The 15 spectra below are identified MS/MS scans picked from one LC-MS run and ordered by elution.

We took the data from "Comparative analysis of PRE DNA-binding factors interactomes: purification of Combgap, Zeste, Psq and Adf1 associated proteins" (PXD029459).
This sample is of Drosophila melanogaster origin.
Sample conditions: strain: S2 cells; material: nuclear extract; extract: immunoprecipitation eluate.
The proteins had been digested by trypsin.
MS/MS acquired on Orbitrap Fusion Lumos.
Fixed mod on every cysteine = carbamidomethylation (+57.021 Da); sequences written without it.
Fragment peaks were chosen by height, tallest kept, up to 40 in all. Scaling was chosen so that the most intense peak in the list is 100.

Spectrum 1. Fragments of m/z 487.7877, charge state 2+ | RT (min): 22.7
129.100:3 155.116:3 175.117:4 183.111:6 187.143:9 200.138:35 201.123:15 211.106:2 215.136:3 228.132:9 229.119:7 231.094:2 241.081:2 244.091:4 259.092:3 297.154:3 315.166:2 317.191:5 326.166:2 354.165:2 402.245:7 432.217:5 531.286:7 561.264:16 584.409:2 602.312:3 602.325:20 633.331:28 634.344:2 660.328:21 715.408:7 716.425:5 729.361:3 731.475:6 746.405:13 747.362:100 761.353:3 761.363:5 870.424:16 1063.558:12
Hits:
1. DQFIVKPK | 85%
2. other | 15%
Modifications: none
Monoisotopic mass: 973.5597 Da
Precursor mass error: +1.2 ppm
Matched intensity: 3%
Fragment ions:
129.100 3 ?
155.116 3 ?
175.117 4 ?
183.111 6 ?
187.143 9 ?
200.138 35 ?
201.123 15 ?
211.106 2 ?
215.136 3 ?
228.132 9 ?
229.119 7 ?
231.094 2 ?
241.081 2 ?
244.091 4 b2+
259.092 3 ?
297.154 3 ?
315.166 2 ?
317.191 5 ?
326.166 2 ?
354.165 2 ?
402.245 7 ?
432.217 5 ?
531.286 7 ?
561.264 16 ?
584.409 2 y5+
602.312 3 ?
602.325 20 ?
633.331 28 ?
634.344 2 ?
660.328 21 ?
715.408 7 ?
716.425 5 ?
729.361 3 ?
731.475 6 y6+
746.405 13 ?
747.362 100 ?
761.353 3 ?
761.363 5 ?
870.424 16 ?
1063.558 12 ?
Probably co-isolated: NLSVEDAAR [z=2] - 175.117 y1+, 228.132 b2+, 315.166 b3+, 317.191 y3+, 432.217 y4+, 561.264 y5+, 660.328 y6+, 747.362 y7+

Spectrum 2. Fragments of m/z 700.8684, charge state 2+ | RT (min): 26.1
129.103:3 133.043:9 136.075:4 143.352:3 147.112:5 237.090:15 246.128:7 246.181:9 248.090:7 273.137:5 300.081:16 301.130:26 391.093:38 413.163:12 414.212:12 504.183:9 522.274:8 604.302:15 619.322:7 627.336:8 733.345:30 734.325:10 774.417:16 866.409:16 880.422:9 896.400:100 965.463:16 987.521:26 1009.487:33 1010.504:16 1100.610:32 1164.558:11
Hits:
1. YHINVGGGSIAANK | 90%
Modifications: none
Monoisotopic mass: 1399.7208 Da
Precursor mass error: +1.0 ppm
Matched intensity: 26%
Fragment ions:
129.103 3 y1-H2O+
133.043 9 ?
136.075 4 Y immonium
143.352 3 ?
147.112 5 y1+
237.090 15 ?
246.128 7 ?
246.181 9 ?
248.090 7 ?
273.137 5 a2+
300.081 16 ?
301.130 26 b2+
391.093 38 ?
413.163 12 ?
414.212 12 b3+
504.183 9 ?
522.274 8 ?
604.302 15 ?
619.322 7 ?
627.336 8 b5+
733.345 30 ?
734.325 10 ?
774.417 16 y9+
866.409 16 ?
880.422 9 ?
896.400 100 ?
965.463 16 ?
987.521 26 y11+
1009.487 33 ?
1010.504 16 ?
1100.610 32 y12+
1164.558 11 ?

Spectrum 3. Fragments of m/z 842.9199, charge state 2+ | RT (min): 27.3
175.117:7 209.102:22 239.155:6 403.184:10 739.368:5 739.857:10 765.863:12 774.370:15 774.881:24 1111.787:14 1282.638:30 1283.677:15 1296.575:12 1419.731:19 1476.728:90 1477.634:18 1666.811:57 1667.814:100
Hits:
1. HAGHNNYNVQYLVR | 90%
Modifications: none
Monoisotopic mass: 1683.8230 Da
Precursor mass error: +1.3 ppm
Matched intensity: 41%
Fragment ions:
175.117 7 y1+
209.102 22 b2+
239.155 6 ?
403.184 10 b4+
739.368 5 ?
739.857 10 ?
765.863 12 y13-NH3++
774.370 15 ?
774.881 24 ?
1111.787 14 ?
1282.638 30 y10+
1283.677 15 ?
1296.575 12 ?
1419.731 19 y11+
1476.728 90 y12+
1477.634 18 ?
1666.811 57 ?
1667.814 100 ?

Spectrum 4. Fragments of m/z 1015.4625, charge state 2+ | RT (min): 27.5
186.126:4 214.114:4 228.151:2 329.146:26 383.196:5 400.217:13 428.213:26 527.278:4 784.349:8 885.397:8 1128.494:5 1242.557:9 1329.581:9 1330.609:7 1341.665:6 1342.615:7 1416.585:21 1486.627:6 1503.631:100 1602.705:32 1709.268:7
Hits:
1. VDNVVSSSNNETSCNYIK | 90%
Modifications: only the fixed ones
Monoisotopic mass: 2028.9058 Da
Precursor mass error: +2.3 ppm
Matched intensity: 84%
Fragment ions:
186.126 4 ?
214.114 4 ?
228.151 2 ?
329.146 26 b3+
383.196 5 ?
400.217 13 a4+
428.213 26 b4+
527.278 4 b5+
784.349 8 ?
885.397 8 y7+
1128.494 5 y9+
1242.557 9 y10+
1329.581 9 y11+
1330.609 7 ?
1341.665 6 ?
1342.615 7 ?
1416.585 21 y12+
1486.627 6 y13-NH3+
1503.631 100 y13+
1602.705 32 y14+
1709.268 7 ?

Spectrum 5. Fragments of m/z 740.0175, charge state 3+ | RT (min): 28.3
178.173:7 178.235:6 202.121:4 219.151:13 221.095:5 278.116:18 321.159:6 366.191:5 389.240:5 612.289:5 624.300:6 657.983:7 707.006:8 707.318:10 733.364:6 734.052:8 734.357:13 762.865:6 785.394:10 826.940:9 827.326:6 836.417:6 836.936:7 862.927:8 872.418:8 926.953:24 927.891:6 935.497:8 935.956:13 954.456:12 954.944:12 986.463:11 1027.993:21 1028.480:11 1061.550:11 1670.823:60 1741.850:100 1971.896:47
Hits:
1. YGGAQATNDAAHSQISAADLEK | 90%
Modifications: none
Monoisotopic mass: 2217.0298 Da
Precursor mass error: +0.4 ppm
Matched intensity: 53%
Fragment ions:
178.173 7 ?
178.235 6 ?
202.121 4 ?
219.151 13 ?
221.095 5 b2+
278.116 18 b3+
321.159 6 ?
366.191 5 ?
389.240 5 y3+
612.289 5 ?
624.300 6 ?
657.983 7 ?
707.006 8 ?
707.318 10 ?
733.364 6 y7+
734.052 8 ?
734.357 13 p-NH3+++
762.865 6 ?
785.394 10 y15++
826.940 9 ?
827.326 6 ?
836.417 6 ?
836.936 7 ?
862.927 8 y17-NH3++
872.418 8 ?
926.953 24 y18-NH3++
927.891 6 ?
935.497 8 ?
935.956 13 ?
954.456 12 ?
954.944 12 ?
986.463 11 ?
1027.993 21 y21++
1028.480 11 ?
1061.550 11 y10+
1670.823 60 y16+
1741.850 100 y17+
1971.896 47 ?

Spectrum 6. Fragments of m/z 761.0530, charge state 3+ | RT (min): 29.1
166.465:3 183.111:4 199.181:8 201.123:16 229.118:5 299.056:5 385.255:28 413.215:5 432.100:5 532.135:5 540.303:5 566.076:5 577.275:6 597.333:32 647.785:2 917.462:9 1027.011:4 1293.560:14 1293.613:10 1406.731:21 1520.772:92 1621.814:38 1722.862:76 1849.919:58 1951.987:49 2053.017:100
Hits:
1. EVTTQTTNSPRPIGSDPDPLR | 90%
Modifications: none
Monoisotopic mass: 2280.1346 Da
Precursor mass error: +1.1 ppm
Matched intensity: 78%
Fragment ions:
166.465 3 ?
183.111 4 ?
199.181 8 ?
201.123 16 a2+
229.118 5 b2+
299.056 5 ?
385.255 28 y3+
413.215 5 ?
432.100 5 ?
532.135 5 ?
540.303 5 ?
566.076 5 ?
577.275 6 ?
597.333 32 y5+
647.785 2 ?
917.462 9 y17-NH3++
1027.011 4 y19++
1293.560 14 ?
1293.613 10 ?
1406.731 21 y13+
1520.772 92 y14+
1621.814 38 y15+
1722.862 76 y16+
1849.919 58 ?
1951.987 49 y18+
2053.017 100 y19+

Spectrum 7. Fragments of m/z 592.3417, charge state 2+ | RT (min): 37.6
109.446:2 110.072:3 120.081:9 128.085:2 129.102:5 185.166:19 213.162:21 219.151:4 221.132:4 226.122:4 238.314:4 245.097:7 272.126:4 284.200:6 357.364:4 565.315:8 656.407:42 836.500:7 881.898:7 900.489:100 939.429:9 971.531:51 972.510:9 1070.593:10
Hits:
1. IVAPM[Oxidation]PGILEK | 90%
Modifications: oxidation on M5
Monoisotopic mass: 1182.6682 Da
Precursor mass error: +0.5 ppm
Matched intensity: 79%
Fragment ions:
109.446 2 ?
110.072 3 ?
120.081 9 ?
128.085 2 ?
129.102 5 y1-H2O+
185.166 19 a2+
213.162 21 b2+
219.151 4 ?
221.132 4 ?
226.122 4 ?
238.314 4 ?
245.097 7 int. PM[Oxidation]
272.126 4 ?
284.200 6 b3+
357.364 4 ?
565.315 8 ?
656.407 42 y6+
836.500 7 y8-CH4SO+
881.898 7 ?
900.489 100 y8+
939.429 9 ?
971.531 51 y9+
972.510 9 ?
1070.593 10 y10+

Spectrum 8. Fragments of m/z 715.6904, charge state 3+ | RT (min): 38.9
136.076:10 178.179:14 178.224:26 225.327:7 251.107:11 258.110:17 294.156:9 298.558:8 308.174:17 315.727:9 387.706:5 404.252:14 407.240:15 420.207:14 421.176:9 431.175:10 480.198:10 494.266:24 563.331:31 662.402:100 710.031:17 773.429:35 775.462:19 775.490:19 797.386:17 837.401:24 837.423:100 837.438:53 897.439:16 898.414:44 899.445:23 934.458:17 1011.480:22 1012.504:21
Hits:
1. VHAVVGVLSDDTDPM[Oxidation]VTVM[Oxidation]K | 90%
Modifications: oxidation on M15 and oxidation on M19
Monoisotopic mass: 2144.0493 Da
Precursor mass error: +0.0 ppm
Matched intensity: 43%
Fragment ions:
136.076 10 ?
178.179 14 ?
178.224 26 ?
225.327 7 ?
251.107 11 ?
258.110 17 ?
294.156 9 ?
298.558 8 ?
308.174 17 b3+
315.727 9 ?
387.706 5 ?
404.252 14 ?
407.240 15 b4+
420.207 14 ?
421.176 9 ?
431.175 10 ?
480.198 10 ?
494.266 24 y4+
563.331 31 b6+
662.402 100 b7+
710.031 17 ?
773.429 35 y7-CH4SO+
775.462 19 ?
775.490 19 b8+
797.386 17 ?
837.401 24 ?
837.423 100 y7+
837.438 53 ?
897.439 16 ?
898.414 44 ?
899.445 23 ?
934.458 17 ?
1011.480 22 ?
1012.504 21 ?

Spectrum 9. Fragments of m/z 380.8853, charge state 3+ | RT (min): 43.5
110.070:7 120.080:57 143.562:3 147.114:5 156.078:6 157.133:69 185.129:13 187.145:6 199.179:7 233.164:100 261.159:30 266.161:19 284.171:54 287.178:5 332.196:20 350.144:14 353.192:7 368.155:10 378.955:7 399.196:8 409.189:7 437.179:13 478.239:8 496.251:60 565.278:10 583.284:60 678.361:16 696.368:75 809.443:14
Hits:
1. ALFIISPDHK | 99%
Modifications: none
Monoisotopic mass: 1139.6339 Da
Precursor mass error: +0.2 ppm
Matched intensity: 92%
Fragment ions:
110.070 7 H immonium
120.080 57 F immonium
143.562 3 ?
147.114 5 y1+
156.078 6 ?
157.133 69 a2+
185.129 13 b2+
187.145 6 ?
199.179 7 ?
233.164 100 int. LF-CO
261.159 30 int. LF
266.161 19 y2-H2O+
284.171 54 y2+
287.178 5 ?
332.196 20 b3+
350.144 14 int. PDH
353.192 7 ?
368.155 10 ?
378.955 7 ?
399.196 8 y3+
409.189 7 ?
437.179 13 int. SPDH
478.239 8 y4-H2O+
496.251 60 y4+
565.278 10 y5-H2O+
583.284 60 y5+
678.361 16 y6-H2O+
696.368 75 y6+
809.443 14 y7+

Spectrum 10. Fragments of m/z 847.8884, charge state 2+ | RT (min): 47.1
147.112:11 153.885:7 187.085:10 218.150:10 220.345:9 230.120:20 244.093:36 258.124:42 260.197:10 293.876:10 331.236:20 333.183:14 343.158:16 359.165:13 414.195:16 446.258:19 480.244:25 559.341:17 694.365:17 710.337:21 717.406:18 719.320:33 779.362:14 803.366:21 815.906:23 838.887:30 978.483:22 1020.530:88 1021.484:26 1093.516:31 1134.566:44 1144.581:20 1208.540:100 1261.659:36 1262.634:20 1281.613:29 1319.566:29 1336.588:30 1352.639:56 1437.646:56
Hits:
1. AWTQDDM[Oxidation]NSALDALK | 99%
Modifications: oxidation on M7
Monoisotopic mass: 1693.7618 Da
Precursor mass error: +0.3 ppm
Matched intensity: 52%
Fragment ions:
147.112 11 y1+
153.885 7 ?
187.085 10 ?
218.150 10 ?
220.345 9 ?
230.120 20 ?
244.093 36 int. QD
258.124 42 b2+
260.197 10 y2+
293.876 10 ?
331.236 20 y3+
333.183 14 ?
343.158 16 ?
359.165 13 b3+
414.195 16 ?
446.258 19 y4+
480.244 25 ?
559.341 17 y5+
694.365 17 ?
710.337 21 y13-H2O++
717.406 18 y7+
719.320 33 y13++
779.362 14 ?
803.366 21 y14-H2O++
815.906 23 ?
838.887 30 p-H2O++
978.483 22 y9+
1020.530 88 ?
1021.484 26 ?
1093.516 31 y10+
1134.566 44 ?
1144.581 20 ?
1208.540 100 y11+
1261.659 36 ?
1262.634 20 ?
1281.613 29 ?
1319.566 29 y12-NH3+
1336.588 30 y12+
1352.639 56 ?
1437.646 56 y13+

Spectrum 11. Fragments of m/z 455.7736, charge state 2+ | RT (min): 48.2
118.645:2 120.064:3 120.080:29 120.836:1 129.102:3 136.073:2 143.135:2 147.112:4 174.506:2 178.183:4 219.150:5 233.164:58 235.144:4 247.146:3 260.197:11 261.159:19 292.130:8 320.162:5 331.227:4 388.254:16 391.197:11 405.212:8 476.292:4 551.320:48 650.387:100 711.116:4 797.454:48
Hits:
1. LFVYGALK | 99%
Modifications: none
Monoisotopic mass: 909.5324 Da
Precursor mass error: +0.3 ppm
Matched intensity: 93%
Fragment ions:
118.645 2 ?
120.064 3 ?
120.080 29 F immonium
120.836 1 ?
129.102 3 y1-H2O+
136.073 2 Y immonium
143.135 2 ?
147.112 4 y1+
174.506 2 ?
178.183 4 ?
219.150 5 int. FV-CO
233.164 58 a2+
235.144 4 ?
247.146 3 int. FV
260.197 11 y2+
261.159 19 b2+
292.130 8 int. YGA
320.162 5 int. VYG
331.227 4 ?
388.254 16 y4+
391.197 11 int. VYGA
405.212 8 int. YGAL
476.292 4 ?
551.320 48 y5+
650.387 100 y6+
711.116 4 ?
797.454 48 y7+

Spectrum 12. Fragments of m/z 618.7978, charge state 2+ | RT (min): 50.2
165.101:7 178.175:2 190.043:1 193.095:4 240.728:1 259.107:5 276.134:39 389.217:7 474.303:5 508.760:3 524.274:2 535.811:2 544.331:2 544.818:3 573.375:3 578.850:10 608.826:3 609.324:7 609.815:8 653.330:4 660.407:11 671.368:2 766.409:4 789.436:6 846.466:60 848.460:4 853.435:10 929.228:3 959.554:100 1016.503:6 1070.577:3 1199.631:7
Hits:
1. GYYSLETFTR | 90%
Modifications: none
Monoisotopic mass: 1235.5823 Da
Precursor mass error: -1.0 ppm
Matched intensity: 10%
Fragment ions:
165.101 7 ?
178.175 2 ?
190.043 1 ?
193.095 4 a2+
240.728 1 ?
259.107 5 ?
276.134 39 ?
389.217 7 ?
474.303 5 ?
508.760 3 y8++
524.274 2 y4+
535.811 2 ?
544.331 2 ?
544.818 3 ?
573.375 3 ?
578.850 10 ?
608.826 3 ?
609.324 7 ?
609.815 8 ?
653.330 4 y5+
660.407 11 ?
671.368 2 ?
766.409 4 y6+
789.436 6 ?
846.466 60 ?
848.460 4 ?
853.435 10 y7+
929.228 3 ?
959.554 100 ?
1016.503 6 y8+
1070.577 3 ?
1199.631 7 ?
Probably co-isolated: FQLGESVSIVR [z=2] - 276.134 b2+, 389.217 b3+, 474.303 y4+, 573.375 y5+, 660.407 y6+, 846.466 y8+, 959.554 y9+

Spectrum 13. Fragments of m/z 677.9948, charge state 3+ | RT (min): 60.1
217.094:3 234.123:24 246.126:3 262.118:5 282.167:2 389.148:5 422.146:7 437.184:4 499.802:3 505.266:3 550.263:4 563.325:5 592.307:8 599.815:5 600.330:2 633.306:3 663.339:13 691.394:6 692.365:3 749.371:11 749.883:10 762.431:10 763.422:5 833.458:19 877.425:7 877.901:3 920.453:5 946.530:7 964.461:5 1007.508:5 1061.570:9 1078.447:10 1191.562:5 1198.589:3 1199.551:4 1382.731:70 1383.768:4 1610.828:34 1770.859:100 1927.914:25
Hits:
1. NFCLDPSHDLAAQFQIR | 99%
Modifications: only the fixed ones
Monoisotopic mass: 2030.9632 Da
Precursor mass error: -0.3 ppm
Matched intensity: 72%
Fragment ions:
217.094 3 ?
234.123 24 a2+
246.126 3 ?
262.118 5 b2+
282.167 2 y4++
389.148 5 int. CLD
422.146 7 b3+
437.184 4 ?
499.802 3 ?
505.266 3 ?
550.263 4 int. PSHDL
563.325 5 y4+
592.307 8 ?
599.815 5 y10++
600.330 2 ?
633.306 3 ?
663.339 13 ?
691.394 6 y5+
692.365 3 ?
749.371 11 y13++
749.883 10 ?
762.431 10 y6+
763.422 5 ?
833.458 19 y7+
877.425 7 y15-NH3++
877.901 3 ?
920.453 5 ?
946.530 7 y8+
964.461 5 ?
1007.508 5 ?
1061.570 9 y9+
1078.447 10 ?
1191.562 5 ?
1198.589 3 ?
1199.551 4 ?
1382.731 70 y12+
1383.768 4 ?
1610.828 34 y14+
1770.859 100 y15+
1927.914 25 ?

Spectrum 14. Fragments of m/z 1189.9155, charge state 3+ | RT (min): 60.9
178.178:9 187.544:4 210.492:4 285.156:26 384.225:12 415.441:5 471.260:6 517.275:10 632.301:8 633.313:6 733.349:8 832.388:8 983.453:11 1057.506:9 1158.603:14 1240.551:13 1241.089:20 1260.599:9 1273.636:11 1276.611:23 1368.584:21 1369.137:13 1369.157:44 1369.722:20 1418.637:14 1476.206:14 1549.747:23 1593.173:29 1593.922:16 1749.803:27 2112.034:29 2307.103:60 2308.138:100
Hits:
1. VGQVSFDVGQAGDPVFSKPYSEDTAQLIDNEVR | 90%
Modifications: none
Monoisotopic mass: 3566.7165 Da
Precursor mass error: +2.3 ppm
Matched intensity: 42%
Fragment ions:
178.178 9 ?
187.544 4 ?
210.492 4 ?
285.156 26 b3+
384.225 12 b4+
415.441 5 ?
471.260 6 b5+
517.275 10 y4+
632.301 8 y5+
633.313 6 ?
733.349 8 b7+
832.388 8 ?
983.453 11 ?
1057.506 9 ?
1158.603 14 y10+
1240.551 13 ?
1241.089 20 ?
1260.599 9 b13+
1273.636 11 y11+
1276.611 23 ?
1368.584 21 ?
1369.137 13 ?
1369.157 44 ?
1369.722 20 ?
1418.637 14 ?
1476.206 14 ?
1549.747 23 ?
1593.173 29 ?
1593.922 16 ?
1749.803 27 y15+
2112.034 29 y18+
2307.103 60 ?
2308.138 100 y20+

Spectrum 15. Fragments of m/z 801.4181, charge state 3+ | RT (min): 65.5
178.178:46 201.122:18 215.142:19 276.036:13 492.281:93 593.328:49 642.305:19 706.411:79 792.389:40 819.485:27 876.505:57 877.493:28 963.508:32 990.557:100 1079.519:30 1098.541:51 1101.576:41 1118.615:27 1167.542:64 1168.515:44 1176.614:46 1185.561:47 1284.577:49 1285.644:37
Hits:
1. DIYLHPDPFSVQNGLLTPTFK | 90%
Modifications: none
Monoisotopic mass: 2401.2318 Da
Precursor mass error: +0.3 ppm
Matched intensity: 66%
Fragment ions:
178.178 46 ?
201.122 18 a2+
215.142 19 ?
276.036 13 ?
492.281 93 y4+
593.328 49 y5+
642.305 19 ?
706.411 79 y6+
792.389 40 b14++
819.485 27 y7+
876.505 57 y8+
877.493 28 ?
963.508 32 ?
990.557 100 y9+
1079.519 30 ?
1098.541 51 b9+
1101.576 41 y10-NH3+
1118.615 27 y10+
1167.542 64 b10-H2O+
1168.515 44 ?
1176.614 46 ?
1185.561 47 b10+
1284.577 49 ?
1285.644 37 ?